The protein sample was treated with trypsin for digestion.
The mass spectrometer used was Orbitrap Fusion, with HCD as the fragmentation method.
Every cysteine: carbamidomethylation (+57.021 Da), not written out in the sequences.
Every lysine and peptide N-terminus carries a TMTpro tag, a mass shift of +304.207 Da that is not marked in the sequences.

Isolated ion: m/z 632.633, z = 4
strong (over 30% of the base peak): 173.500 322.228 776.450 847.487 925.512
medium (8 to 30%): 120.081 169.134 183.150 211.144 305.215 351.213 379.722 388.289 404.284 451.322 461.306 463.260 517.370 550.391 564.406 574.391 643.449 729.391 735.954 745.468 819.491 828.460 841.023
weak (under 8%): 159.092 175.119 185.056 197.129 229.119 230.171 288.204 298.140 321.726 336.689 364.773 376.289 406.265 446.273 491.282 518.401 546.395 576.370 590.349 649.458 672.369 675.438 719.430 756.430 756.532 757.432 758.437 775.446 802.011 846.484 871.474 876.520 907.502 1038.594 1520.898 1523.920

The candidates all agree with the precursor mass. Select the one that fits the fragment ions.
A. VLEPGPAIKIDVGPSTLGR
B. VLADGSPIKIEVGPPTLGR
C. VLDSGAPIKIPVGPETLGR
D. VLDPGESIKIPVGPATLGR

The peptide is VLDSGAPIKIPVGPETLGR (C). How many b and y ions does each candidate match? 4 for A, 12 for B, 18 for C and 4 for D.

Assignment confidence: 0.99
Labelled peaks: {"925.512": "y9", "776.450": "b5", "847.487": "b6", "729.391": "y7", "745.468": "b9++", "841.023": "y13++", "183.150": "internal PI-CO", "404.284": "b1", "643.449": "internal PIK", "305.215": "whole tag", "517.370": "b2", "828.460": "y8", "819.491": "a6", "735.954": "y11++", "211.144": "internal PI", "169.134": "internal PV-CO", "463.260": "y9++", "672.369": "y6", "802.011": "b10++", "175.119": "y1", "758.437": "b5-H2O", "756.532": "internal PIKI", "1038.594": "y10", "446.273": "y4", "518.401": "internal IK-CO", "197.129": "internal PV", "546.395": "internal IK", "719.430": "b4", "907.502": "y9-H2O", "229.119": "internal LD", "336.689": "y6++", "376.289": "a1"}